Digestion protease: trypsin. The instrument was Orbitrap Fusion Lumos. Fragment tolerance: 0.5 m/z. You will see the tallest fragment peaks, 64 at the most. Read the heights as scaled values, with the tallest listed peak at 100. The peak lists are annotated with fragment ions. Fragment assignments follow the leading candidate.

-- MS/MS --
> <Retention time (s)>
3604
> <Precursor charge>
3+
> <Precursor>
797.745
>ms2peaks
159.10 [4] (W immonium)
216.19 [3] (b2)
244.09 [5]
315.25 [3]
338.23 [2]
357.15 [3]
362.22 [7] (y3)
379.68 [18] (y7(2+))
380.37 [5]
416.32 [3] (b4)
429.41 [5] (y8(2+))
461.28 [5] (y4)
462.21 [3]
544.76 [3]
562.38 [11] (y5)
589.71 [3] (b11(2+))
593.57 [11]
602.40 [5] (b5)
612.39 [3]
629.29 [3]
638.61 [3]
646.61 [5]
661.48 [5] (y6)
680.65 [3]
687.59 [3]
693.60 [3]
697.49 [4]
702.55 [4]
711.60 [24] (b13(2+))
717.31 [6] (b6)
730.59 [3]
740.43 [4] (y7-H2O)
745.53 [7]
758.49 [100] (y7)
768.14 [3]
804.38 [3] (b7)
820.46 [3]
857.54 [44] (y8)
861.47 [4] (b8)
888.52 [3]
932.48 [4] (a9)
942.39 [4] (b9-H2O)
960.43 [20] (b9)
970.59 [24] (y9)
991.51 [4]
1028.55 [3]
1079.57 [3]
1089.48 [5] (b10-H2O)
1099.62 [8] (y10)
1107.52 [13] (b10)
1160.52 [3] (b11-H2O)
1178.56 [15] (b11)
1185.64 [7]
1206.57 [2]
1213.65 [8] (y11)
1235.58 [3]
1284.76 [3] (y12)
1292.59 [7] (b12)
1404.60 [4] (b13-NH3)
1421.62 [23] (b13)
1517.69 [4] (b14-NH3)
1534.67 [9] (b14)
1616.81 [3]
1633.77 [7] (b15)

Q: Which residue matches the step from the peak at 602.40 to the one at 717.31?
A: Measured gap 114.91 versus residue mass 115.03: a match to aspartate (D).

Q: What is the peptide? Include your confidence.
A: SKEAWDSGVFANEIVPVTVSQK
ID confidence: very high, 99%

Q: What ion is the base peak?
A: The ion at m/z 758.49 is y7, corresponding to the last 7 residues (PVTVSQK), charge 1+.

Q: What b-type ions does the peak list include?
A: b2, b4, b5, b6, b7, b8, b9, b10, b11, b12, b13, b14 and b15.